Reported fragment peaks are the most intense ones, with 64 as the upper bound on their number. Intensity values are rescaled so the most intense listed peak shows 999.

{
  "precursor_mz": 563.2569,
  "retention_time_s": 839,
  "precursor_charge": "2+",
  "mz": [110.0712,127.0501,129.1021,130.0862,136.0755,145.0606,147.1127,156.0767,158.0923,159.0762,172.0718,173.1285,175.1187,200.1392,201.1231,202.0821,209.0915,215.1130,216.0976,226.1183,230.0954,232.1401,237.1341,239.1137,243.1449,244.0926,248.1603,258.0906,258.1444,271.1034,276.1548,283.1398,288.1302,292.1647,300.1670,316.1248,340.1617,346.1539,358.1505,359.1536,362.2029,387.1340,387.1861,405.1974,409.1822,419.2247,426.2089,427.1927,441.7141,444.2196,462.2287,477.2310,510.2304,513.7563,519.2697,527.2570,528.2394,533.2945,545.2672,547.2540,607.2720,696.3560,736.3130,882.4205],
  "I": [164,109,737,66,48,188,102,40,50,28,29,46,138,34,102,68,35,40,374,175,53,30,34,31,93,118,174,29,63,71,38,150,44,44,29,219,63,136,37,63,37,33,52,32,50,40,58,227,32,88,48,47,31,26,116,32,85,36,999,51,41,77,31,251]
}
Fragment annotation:
ion	m/z
y1	147.1127
y2	276.1548
y3	405.1974
y4	533.2945
y5	696.3560
y7	882.4205
y7²⁺	441.7141
y8²⁺	477.2310
b2	244.0926
y1-H2O	129.1021
y1-NH3	130.0862
y2-H2O	258.1444
y3-H2O	387.1861
a1	145.0606
a2	216.0976
imm Y	136.0755
What it could be:
1. [+57.0215]-DAGEYKEEK (confidence 60%)
2. D[+57.0215]AGEYKEEK (confidence 30%)
Protein: S-arrestin (SAG, P08168)
Position in protein: 387-395
Observed mass: 1124.499 Da

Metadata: Sample species: Bos taurus. Recorded for this sample: material: rod outer segment membranes. Digestion enzyme: trypsin. Fragmentation: HCD; instrument: Orbitrap Exploris 480.